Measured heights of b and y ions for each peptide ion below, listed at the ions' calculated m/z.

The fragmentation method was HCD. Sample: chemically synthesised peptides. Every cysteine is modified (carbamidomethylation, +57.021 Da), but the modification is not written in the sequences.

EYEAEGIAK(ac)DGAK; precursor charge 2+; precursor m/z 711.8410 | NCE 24
147.1128	3	y1
218.1499	1	y2
275.1714	7	y3
293.1132	19	b2
390.1983	14	y4
422.1558	17	b3
465.7482	3	y9^2+
493.1929	8	b4
501.2667	5	y10^2+
560.3038	22	y5
565.7880	5	y11^2+
622.2355	11	b5
631.3409	80	y6
647.3197	4	y12^2+
679.2570	7	b6
744.4250	16	y7
792.3410	9	b7
801.4465	100	y8
863.3781	2	b8
930.4891	44	y9
1001.5262	46	y10
1033.4836	2	b9
1130.5688	28	y11
1148.5106	1	b10
1276.5692	1	b12

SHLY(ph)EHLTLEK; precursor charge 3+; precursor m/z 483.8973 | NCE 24
147.1128	18	y1
225.0982	38	b2
276.1554	2	y2
338.1823	6	b3
370.7187	6	y6^2+
389.2395	1	y3
424.1604	28	b6^2+
480.7024	15	b7^2+
490.2871	16	y4
531.2263	15	b8^2+
556.7548	19	y8^2+
587.7682	10	b9^2+
603.3712	11	y5
613.2969	100	y9^2+
652.2896	50	b10^2+
681.8263	1	y10^2+
710.2545	2	b5
740.4301	3	y6
847.3134	6	b6
869.4727	1	y7

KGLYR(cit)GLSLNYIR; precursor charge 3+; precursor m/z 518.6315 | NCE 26
175.1190	7	y1
186.1237	1	b2
288.2030	3	y2
438.7505	2	b8^2+
451.2664	16	y3
462.2711	2	b4
552.3140	9	b10^2+
565.3093	24	y4
628.3433	6	y10^2+
676.3777	8	b6
678.3933	13	y5
684.8853	11	y11^2+
713.3961	100	y12^2+
765.4254	18	y6
789.4617	3	b7
876.4938	3	b8

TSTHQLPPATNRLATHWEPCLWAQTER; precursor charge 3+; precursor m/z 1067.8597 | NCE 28
175.1190	5	y1
427.1936	6	b4
555.2521	30	b5
668.3362	32	b6
790.3842	3	y6
956.9925	2	b17^2+
1021.5137	6	b18^2+
1027.5049	2	y16^2+
1160.5518	14	y9
1219.0951	6	y20^2+
1267.6215	100	y21^2+
1289.5942	5	y10
1324.1636	24	y22^2+
1388.1929	8	y23^2+
1475.6736	3	y11

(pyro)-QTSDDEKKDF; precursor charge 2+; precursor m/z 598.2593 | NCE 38
166.0863	94	y1
213.0870	52	b2
281.1132	55	y2
300.1190	13	b3
333.6765	10	y5^2+
391.1900	38	y6^2+
409.2082	100	y3
415.1460	33	b4
448.7034	26	y7^2+
458.2064	2	b8^2+
492.2195	34	y8^2+
515.7198	49	b9^2+
530.1729	35	b5
537.3031	63	y4
542.7433	5	y9^2+
659.2155	6	b6
666.3457	29	y5
781.3727	27	y6
896.3996	15	y7
915.4054	12	b8
983.4316	10	y8
1030.4324	12	b9

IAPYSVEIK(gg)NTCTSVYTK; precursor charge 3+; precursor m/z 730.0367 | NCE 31
147.1128	42	y1
185.1284	76	b2
248.1605	45	y2
411.2238	68	y3
510.2922	13	y4
597.3243	31	y5
658.3192	59	y10^2+
698.3719	43	y6
714.8612	17	y11^2+
779.3825	26	y12^2+
858.4026	81	y7
872.4327	47	y14^2+
953.9644	28	y15^2+
959.4503	62	y8
1002.4908	60	y16^2+
1073.4932	100	y9
1315.6311	32	y10

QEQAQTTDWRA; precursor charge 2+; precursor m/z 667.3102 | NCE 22
246.1561	22	y2
258.1085	28	b2
386.1670	17	b3
432.2354	62	y3
439.2118	7	y7^2+
457.2041	22	b4
474.7303	3	y8^2+
538.7596	15	y9^2+
547.2623	32	y4
585.2627	15	b5
603.2809	3	y10^2+
622.7864	19	b10^2+
648.3100	50	y5
686.3104	4	b6
749.3577	100	y6
787.3581	3	b7
877.4163	55	y7
902.3850	20	b8
948.4534	57	y8
1076.5120	49	y9
1088.4644	4	b9
1205.5546	5	y10

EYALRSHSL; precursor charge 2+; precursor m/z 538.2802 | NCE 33
110.0706	19	immonium H
132.1019	13	y1
219.1339	38	y2
293.1132	22	b2
356.1928	6	y3
356.7086	2	y6^2+
364.1503	6	b3
392.2272	10	y7^2+
429.2169	26	b7^2+
443.2249	5	y4
472.7329	49	b8^2+
473.7589	18	y8^2+
599.3260	25	y5
633.3355	9	b5
712.4100	34	y6
720.3675	10	b6
783.4471	100	y7
857.4265	26	b7
944.4584	4	b8
946.5105	13	y8

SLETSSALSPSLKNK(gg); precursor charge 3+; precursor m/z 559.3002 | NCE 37
131.0815	5	y1^2+
201.1234	77	b2
261.1557	24	y1
330.1660	13	b3
375.1987	46	y2
400.7349	35	y6^2+
431.2137	7	b4
444.2509	7	y7^2+
503.2936	54	y3
518.2457	2	b5
605.2777	3	b6
616.3777	31	y4
676.3148	4	b7
703.4097	45	y5
800.4625	100	y6
887.4945	44	y7
1000.5786	11	y8
1071.6157	3	y9
1158.6477	2	y10

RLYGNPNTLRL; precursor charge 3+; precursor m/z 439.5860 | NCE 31
132.1019	16	y1
270.1924	14	b2
288.2030	14	y2
357.2189	18	y6^2+
401.2871	19	y3
433.2558	22	b3
490.2773	44	b4
502.3347	43	y4
604.3202	100	b5
616.3777	45	y5
713.4304	12	y6

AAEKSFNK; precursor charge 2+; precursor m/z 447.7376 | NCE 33
143.0815	83	b2
147.1128	99	y1
244.1292	27	b5^2+
261.1557	54	y2
272.1241	15	b3
312.1792	12	y5^2+
376.7005	13	y6^2+
400.2191	13	b4
408.2242	28	y3
412.2191	62	y7^2+
487.2511	13	b5
495.2562	100	y4
623.3511	77	y5
634.3195	9	b6
748.3624	6	b7
752.3937	67	y6
823.4308	25	y7

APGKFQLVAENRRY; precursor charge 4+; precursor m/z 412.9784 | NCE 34
169.0972	8	b2
304.6668	26	y4^2+
338.1823	3	y2
369.1881	1	y5^2+
404.7067	28	y6^2+
454.2408	49	y7^2+
475.2650	5	y11^3+
494.2722	13	y12^3+
510.7829	44	y8^2+
526.6231	5	y13^3+
574.8122	41	y9^2+
608.3263	3	y4
629.3406	1	b6
648.3464	100	y10^2+
712.3939	12	y11^2+
740.9046	40	y12^2+
808.4060	2	y6
907.4744	2	y7
1020.5585	1	y8

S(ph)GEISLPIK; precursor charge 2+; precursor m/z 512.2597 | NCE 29
147.1128	21	y1
225.0271	7	b2
260.1969	4	y2
335.7285	2	y6^2+
354.0697	28	b3
357.2496	53	y3
467.1537	1	b4
470.3337	11	y4
557.3657	53	y5
670.4498	100	y6
799.4924	4	y7
856.5139	7	y8

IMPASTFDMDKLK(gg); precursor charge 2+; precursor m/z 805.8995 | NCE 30
245.1318	14	b2
261.1557	26	y1
374.2398	13	y2
502.3347	11	y3
617.3617	11	y4
619.2832	6	b11^2+
683.8372	100	y11^2+
748.4022	17	y5
749.3574	17	y12^2+
863.4291	23	y6
1010.4976	16	y7
1111.5452	14	y8
1198.5773	26	y9
1269.6144	11	y10
1366.6671	25	y11